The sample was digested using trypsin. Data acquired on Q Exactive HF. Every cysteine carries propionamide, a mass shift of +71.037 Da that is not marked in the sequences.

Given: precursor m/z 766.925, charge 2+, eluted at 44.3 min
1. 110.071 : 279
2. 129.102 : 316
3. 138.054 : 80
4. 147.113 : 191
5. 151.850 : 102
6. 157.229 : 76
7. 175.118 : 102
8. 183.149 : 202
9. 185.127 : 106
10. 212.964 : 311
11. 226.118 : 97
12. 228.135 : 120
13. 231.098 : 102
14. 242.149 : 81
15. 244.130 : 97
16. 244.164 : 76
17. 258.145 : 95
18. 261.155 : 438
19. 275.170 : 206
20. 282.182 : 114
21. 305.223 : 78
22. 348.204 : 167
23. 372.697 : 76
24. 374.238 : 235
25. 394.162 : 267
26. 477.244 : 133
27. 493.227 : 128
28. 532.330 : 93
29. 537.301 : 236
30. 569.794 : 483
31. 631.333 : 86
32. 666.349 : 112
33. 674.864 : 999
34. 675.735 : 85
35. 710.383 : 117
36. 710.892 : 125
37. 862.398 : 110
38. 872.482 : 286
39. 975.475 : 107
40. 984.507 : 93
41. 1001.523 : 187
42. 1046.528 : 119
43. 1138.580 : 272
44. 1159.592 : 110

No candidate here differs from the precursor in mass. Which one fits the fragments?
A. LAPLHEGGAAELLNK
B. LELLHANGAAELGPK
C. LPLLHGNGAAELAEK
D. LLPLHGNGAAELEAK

LAPLHEGGAAELLNK, candidate A. b and y ions that find a matching peak: 14 for A, 3 for B, 3 for C and 3 for D.

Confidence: high
Interpreted peaks: 110.07 -> H immonium, 129.10 -> y1-H2O, 147.11 -> y1, 185.13 -> b2, 228.14 -> internal-LN, 244.13 -> y2-NH3, 261.16 -> y2, 282.18 -> b3, 348.20 -> internal-PLH, 374.24 -> y3, 477.24 -> internal-PLHE, 532.33 -> b5, 569.79 -> y11++, 666.35 -> y13-NH3++, 674.86 -> y13++, 710.38 -> y14++, 872.48 -> y9, 984.51 -> y10-NH3, 1001.52 -> y10, 1046.53 -> b11, 1138.58 -> y11, 1159.59 -> b12